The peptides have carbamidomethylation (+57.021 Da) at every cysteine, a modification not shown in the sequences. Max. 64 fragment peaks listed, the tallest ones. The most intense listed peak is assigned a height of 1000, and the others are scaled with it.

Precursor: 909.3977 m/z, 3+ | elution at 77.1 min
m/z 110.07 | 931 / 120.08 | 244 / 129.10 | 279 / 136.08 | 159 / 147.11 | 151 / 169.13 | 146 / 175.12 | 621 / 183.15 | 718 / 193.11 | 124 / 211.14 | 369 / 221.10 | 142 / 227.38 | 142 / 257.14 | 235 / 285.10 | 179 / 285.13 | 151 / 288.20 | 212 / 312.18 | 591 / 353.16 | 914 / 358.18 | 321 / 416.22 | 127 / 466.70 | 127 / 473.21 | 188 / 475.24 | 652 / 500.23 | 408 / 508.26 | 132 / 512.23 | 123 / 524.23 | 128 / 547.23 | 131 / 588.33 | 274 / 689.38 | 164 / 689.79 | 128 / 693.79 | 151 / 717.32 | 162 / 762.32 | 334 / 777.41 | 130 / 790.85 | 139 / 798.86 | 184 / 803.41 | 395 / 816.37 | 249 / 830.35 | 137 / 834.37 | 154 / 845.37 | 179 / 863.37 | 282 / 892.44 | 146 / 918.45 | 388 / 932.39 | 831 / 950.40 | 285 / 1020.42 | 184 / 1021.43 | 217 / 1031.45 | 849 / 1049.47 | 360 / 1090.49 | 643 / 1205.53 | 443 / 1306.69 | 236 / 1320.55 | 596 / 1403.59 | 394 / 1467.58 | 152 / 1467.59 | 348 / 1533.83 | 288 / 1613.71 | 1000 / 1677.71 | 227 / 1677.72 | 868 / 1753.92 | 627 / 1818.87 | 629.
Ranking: {"SQHFFDTSVPLM(+15.99)DDGDDNTLYHR": "almost certain, 99%"}
Modifications: oxidation on M12 | Precursor error: -0.1 ppm | Matched intensity: 72% | Cleavages seen: 18 of 22 | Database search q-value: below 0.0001 | Taxon: Homo sapiens | Measured neutral mass: 2725.171 Da | Order taken from the database: S1-H3, F5-D6, G15-D16
Fragment assignments: y14-CH4SO+ = 1613.71, immonium H = 110.07, b3+ = 353.16, y14+ = 1677.72, b9-H2O+ = 1031.45, b8-H2O+ = 932.39, internal-PL-CO = 183.15, y3+ = 475.24, y9+ = 1090.49, y1+ = 175.12, y11+ = 1320.55, y2+ = 312.18, y10+ = 1205.53, b4+ = 500.23, y6+ = 803.41, y12-CH4SO+ = 1403.59, y7+ = 918.45, internal-PL = 211.14, b9+ = 1049.47, b6+ = 762.32, internal-PLM(+15.99) = 358.18, b8+ = 950.40, b7+ = 863.37, y4+ = 588.33, immonium F = 120.08, internal-HF-CO = 257.14, internal-PLM(+15.99)D = 473.21, b7-H2O+ = 845.37, y5+ = 689.38, immonium Y = 136.08, y12+ = 1467.58, internal-HF = 285.13, y13++ = 790.85, y14-H2O++ = 830.35, internal-HFFD = 547.23, b8-H2O++ = 466.70

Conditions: Species of origin: Homo sapiens. Experimental condition: strain: ARPE-19; material: late endosomes; genotype: wild type. Digest: trypsin. Mass spectrometer: Q Exactive HF.